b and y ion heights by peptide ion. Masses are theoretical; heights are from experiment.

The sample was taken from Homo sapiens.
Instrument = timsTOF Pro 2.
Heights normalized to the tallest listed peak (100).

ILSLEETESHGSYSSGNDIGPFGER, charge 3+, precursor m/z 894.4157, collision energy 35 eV
303.156 56 y5 2+
361.183 16 y3
531.254 60 y10 2+
556.334 39 b5
574.770 50 y11 2+
605.304 34 y5
618.286 61 y12 2+
642.309 84 b12 2+
662.326 100 y6
685.377 31 b6
723.841 50 b13 2+
767.357 77 b14 2+
775.410 45 y7
896.405 60 b17 2+
915.467 30 b8
953.919 56 b18 2+
1002.499 25 b9
1004.480 24 y9
1010.461 44 b19 2+
1061.501 11 y10
1063.457 50 y20 2+
1127.978 40 y21 2+
1228.036 65 y23 2+

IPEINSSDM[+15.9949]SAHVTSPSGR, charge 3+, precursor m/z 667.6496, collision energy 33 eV
340.187 41 b3
416.225 62 y4
503.257 38 y5
604.305 49 y6
649.788 64 b12 2+
674.302 69 y13 2+
703.373 36 y7
717.818 25 y14 2+
774.839 100 y15 2+
831.381 39 y16 2+
840.432 62 y8
895.902 49 y17 2+
911.469 30 y9
944.429 41 y18 2+
1003.440 26 b9
1161.509 41 b11
1260.564 32 y12

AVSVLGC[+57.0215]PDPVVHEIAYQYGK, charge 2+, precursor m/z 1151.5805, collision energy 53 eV
367.198 55 y3
495.256 43 y4
658.320 22 y5
687.349 100 b7
729.357 21 y6
971.483 99 y8
1108.542 90 y9
1207.611 49 y10
1403.732 68 y12

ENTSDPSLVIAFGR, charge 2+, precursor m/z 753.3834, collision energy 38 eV
450.246 93 y4
547.199 81 b5
563.330 70 y5
662.398 57 y6
775.482 100 y7
862.515 59 y8
959.567 43 y9